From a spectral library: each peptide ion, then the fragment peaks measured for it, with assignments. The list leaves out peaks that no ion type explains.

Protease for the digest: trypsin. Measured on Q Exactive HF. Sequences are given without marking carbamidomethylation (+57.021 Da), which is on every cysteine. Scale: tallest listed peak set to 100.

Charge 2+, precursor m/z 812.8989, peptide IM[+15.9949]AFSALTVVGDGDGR
| 175.118 | 79.3 | <y1>
| 197.128 | 12.1 | <b2-CH4SO>
| 201.122 | 48.6 | <TV internal>
| 232.140 | 56.5 | <y2>
| 261.125 | 65.3 | <b2>
| 332.162 | 68.7 | <b3>
| 404.187 | 29.4 | <y4>
| 576.236 | 31.4 | <y6>
| 675.303 | 45.4 | <y7>
| 875.416 | 83.4 | <y9>
| 988.500 | 26.8 | <y10>
| 1059.536 | 100.0 | <y11>
| 1146.571 | 73.7 | <y12>
| 1293.642 | 13.0 | <y13>
| 1364.674 | 74.1 | <y14>
Estimated probability: 90%